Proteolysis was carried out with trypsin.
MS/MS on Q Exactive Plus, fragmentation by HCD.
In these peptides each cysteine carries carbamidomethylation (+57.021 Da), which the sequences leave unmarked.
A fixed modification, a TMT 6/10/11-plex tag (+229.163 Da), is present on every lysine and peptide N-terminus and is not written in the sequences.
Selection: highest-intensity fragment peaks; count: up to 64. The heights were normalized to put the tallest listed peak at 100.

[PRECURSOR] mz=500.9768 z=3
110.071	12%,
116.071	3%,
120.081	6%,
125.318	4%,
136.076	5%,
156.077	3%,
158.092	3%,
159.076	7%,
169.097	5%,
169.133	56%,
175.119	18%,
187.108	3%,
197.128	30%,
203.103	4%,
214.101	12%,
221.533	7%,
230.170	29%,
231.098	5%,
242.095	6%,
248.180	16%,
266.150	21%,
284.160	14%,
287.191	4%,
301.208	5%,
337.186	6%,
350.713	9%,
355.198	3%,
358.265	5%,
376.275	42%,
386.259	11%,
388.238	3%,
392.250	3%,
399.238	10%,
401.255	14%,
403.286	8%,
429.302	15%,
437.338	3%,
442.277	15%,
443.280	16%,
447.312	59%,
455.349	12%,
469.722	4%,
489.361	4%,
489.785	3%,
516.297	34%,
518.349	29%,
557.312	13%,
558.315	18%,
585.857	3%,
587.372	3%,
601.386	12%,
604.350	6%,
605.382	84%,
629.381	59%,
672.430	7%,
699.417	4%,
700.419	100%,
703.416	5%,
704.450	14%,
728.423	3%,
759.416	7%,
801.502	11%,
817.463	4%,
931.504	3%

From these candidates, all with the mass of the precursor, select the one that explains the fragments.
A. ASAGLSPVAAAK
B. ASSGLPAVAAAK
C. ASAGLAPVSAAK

The answer is ASAGLAPVSAAK, option C. Number of matched b and y ions: 7 for A, 5 for B and 12 for C.

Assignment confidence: very high
What each peak is: 159.076: internal SA | 169.097: internal AP | 169.133: internal PV-CO | 187.108: internal VS | 197.128: internal PV | 230.170: cleaved tag | 266.150: internal PVS-H2O | 284.160: internal PVS | 301.208: b1 | 355.198: internal APVS | 358.265: y1-H2O | 376.275: y1 | 388.238: b2 | 392.250: y6-H2O^2 | 401.255: y6^2 | 429.302: y2-H2O | 447.312: y2 | 516.297: b4 | 518.349: y3 | 587.372: y4-H2O | 601.386: a5 | 605.382: y4 | 629.381: b5 | 700.419: b6 | 704.450: y5 | 801.502: y6